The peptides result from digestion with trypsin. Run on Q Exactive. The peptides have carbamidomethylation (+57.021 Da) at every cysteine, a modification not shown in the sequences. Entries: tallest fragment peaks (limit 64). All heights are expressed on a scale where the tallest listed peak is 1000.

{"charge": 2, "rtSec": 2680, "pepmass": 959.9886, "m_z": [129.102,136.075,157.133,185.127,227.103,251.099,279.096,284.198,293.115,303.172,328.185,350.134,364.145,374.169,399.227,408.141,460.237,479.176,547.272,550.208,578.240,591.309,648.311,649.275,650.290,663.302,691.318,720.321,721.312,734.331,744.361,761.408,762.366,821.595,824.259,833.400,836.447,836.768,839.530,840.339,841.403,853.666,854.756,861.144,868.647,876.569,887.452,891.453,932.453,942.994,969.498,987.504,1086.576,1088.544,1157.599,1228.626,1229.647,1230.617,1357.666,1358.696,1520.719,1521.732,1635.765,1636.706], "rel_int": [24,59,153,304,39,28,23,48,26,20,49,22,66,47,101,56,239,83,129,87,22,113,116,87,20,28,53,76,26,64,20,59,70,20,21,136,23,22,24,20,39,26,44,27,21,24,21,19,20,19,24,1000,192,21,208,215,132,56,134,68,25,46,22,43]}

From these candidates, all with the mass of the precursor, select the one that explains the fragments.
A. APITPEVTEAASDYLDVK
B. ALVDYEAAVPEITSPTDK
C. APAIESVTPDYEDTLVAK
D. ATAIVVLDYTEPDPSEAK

B; ALVDYEAAVPEITSPTDK. A count of matched b and y ions gives 0 for A, 17 for B, 0 for C and 0 for D.

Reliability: 0.99
Explained peaks:
mz,ion
460.237,y_4
547.272,y_5
648.311,y_6
761.408,y_7
987.504,y_9
1086.576,y_10
1157.599,y_11
1228.626,y_12
1357.666,y_13
1520.719,y_14
1635.765,y_15
185.127,b_2
284.198,b_3
399.227,b_4
691.318,b_6
762.366,b_7
833.400,b_8
932.453,b_9
129.102,y_1-H2O
969.498,y_9-H2O
744.361,b_7-H2O
157.133,a_2
227.103,PE internal
251.099,DY-CO internal
279.096,DY internal
328.185,LVD internal
408.141,DYE internal
479.176,DYEA internal
136.075,immonium Y
1521.732,y_14 M+1